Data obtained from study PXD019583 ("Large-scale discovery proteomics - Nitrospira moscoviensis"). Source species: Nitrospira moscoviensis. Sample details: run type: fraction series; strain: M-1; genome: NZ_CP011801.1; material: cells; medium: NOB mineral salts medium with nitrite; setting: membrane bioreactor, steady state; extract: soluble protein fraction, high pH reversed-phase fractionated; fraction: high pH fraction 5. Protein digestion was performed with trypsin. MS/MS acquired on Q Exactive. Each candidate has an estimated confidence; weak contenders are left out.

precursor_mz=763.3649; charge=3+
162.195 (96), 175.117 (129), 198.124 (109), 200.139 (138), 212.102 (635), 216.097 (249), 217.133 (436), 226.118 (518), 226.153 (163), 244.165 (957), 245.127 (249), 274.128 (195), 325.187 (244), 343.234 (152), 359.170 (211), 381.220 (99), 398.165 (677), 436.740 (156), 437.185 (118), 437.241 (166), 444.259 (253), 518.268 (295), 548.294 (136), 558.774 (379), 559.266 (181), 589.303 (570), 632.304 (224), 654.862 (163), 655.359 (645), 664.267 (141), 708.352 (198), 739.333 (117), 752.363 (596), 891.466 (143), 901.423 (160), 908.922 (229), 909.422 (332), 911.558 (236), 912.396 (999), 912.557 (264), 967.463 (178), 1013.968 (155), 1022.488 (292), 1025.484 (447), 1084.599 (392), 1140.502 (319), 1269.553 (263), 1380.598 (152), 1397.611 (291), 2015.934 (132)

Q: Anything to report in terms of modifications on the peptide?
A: Yes. What should be reported: carbamidomethylation on C13.

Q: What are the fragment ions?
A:
- y1 +R, 175.117
- y4 +TQN, 518.268
- y5 +A, 589.303
- y6 +Y, 752.363
- y7 +C(+57.02), 912.396
- y8 +I, 1025.484
- y9 +D, 1140.502
- y10 +E, 1269.553
- y11 +Q, 1397.611
- y15^2, 908.922
- y17^2 +NI, 1022.488
- b2 +FP, 245.127
- b3 +N, 359.170
- b8, 891.466
- b11^2 +QED, 632.304
- y11-NH3, 1380.598
- y17-NH3^2, 1013.968
- b8-H2O^2, 437.241
- a2, 217.133
- int(PN), 212.102
- int(PNI), 325.187
- int(IC(+57.02)Y), 437.185
- y15^2 M+1, 909.422

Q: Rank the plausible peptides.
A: FPNIKGPHQEDIC(+57.02)YATQNR
Confidence: 0.99
Alternative assignments: -

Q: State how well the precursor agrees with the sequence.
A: The error is -3.3 ppm relative to the theoretical m/z of 763.3674.